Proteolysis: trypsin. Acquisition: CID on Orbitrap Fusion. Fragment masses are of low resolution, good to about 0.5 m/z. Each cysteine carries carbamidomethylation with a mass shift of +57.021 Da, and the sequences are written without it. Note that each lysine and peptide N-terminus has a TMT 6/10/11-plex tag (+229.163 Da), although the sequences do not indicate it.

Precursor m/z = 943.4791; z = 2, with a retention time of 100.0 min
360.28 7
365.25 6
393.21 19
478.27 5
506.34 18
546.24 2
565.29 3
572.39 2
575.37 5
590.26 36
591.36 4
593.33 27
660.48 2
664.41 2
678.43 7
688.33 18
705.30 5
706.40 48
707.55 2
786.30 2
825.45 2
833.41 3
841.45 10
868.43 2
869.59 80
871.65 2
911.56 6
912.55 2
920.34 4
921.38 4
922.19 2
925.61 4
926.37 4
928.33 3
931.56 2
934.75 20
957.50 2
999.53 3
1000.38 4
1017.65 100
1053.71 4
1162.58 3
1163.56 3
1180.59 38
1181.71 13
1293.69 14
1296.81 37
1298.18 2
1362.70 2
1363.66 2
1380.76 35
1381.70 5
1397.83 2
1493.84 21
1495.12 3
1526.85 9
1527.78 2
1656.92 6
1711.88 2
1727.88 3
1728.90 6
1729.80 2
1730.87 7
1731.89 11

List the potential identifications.
YLSLYPSQDTEQGR 0.99

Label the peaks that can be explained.
360.28 y3 | 590.26 y5 | 705.30 y6 | 833.41 y7 | 920.34 y8 | 1017.65 y9 | 1180.59 y10 | 1293.69 y11 | 1380.76 y12 | 1493.84 y13 | 393.21 b1 | 506.34 b2 | 593.33 b3 | 706.40 b4 | 869.59 b5 | 1053.71 b7 | 1296.81 b9 | 1397.83 b10 | 1526.85 b11 | 1711.88 b13 | 572.39 y5-H2O | 688.33 y6-NH3 | 999.53 y9-H2O | 1162.58 y10-H2O | 1362.70 y12-H2O | 575.37 b3-H2O | 365.25 a1 | 478.27 a2 | 565.29 a3 | 678.43 a4 | 841.45 a5 | 934.75 parent-H2O^2 | 591.36 y5+i | 707.55 b4+i | 1381.70 y12+i | 1527.78 b11+i

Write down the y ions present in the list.
y3, y5, y6, y7, y8, y9, y10, y11, y12 and y13.